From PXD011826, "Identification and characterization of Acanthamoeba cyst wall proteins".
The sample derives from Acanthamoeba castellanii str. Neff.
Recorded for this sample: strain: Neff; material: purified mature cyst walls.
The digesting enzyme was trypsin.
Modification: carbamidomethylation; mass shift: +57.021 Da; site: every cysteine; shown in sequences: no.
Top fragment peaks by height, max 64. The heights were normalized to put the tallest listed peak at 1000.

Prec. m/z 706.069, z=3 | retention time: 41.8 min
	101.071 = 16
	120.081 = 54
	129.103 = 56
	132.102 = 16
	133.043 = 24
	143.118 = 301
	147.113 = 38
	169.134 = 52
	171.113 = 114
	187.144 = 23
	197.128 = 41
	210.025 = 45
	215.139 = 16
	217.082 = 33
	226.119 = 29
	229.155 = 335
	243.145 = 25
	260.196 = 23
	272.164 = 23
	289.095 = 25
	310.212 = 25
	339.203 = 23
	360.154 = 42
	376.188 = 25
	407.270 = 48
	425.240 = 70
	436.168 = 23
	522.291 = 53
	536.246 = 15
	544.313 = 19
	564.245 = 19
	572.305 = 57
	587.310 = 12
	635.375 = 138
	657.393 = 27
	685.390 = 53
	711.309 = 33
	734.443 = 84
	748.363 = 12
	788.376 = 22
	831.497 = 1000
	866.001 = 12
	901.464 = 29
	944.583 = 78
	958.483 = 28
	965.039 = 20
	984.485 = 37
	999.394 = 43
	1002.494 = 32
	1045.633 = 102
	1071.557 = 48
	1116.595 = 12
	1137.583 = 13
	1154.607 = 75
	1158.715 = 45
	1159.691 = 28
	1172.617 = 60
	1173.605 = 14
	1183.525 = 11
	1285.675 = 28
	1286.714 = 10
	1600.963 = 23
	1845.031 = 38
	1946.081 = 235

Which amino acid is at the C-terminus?
That is lysine (K).

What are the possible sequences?
  GITDESLNKLTLPVLDFLK, very strong

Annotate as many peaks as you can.
120.081 immonium F, 129.103 y1-H2O, 143.118 a2, 147.113 y1, 169.134 internal-PV-CO, 171.113 b2, 187.144 internal-IT-CO, 197.128 internal-PV, 215.139 internal-IT, 217.082 internal-TD, 243.145 internal-NK, 260.196 y2, 272.164 b3, 310.212 internal-LPV, 376.188 internal-LDF, 407.270 y3, 425.240 internal-PVLD, 522.291 y4, 572.305 internal-PVLDF, 635.375 y5, 685.390 internal-PVLDFL, 734.443 y6, 831.497 y7, 944.583 y8, 958.483 b9, 965.039 y17-NH3^2+, 1045.633 y9, 1071.557 b10, 1154.607 b11-H2O, 1158.715 y10, 1172.617 b11, 1600.963 y14, 1845.031 y16, 1946.081 y17

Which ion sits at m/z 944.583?
m/z 944.583, ion y8, the last 8 residues (LPVLDFLK), charge 1+.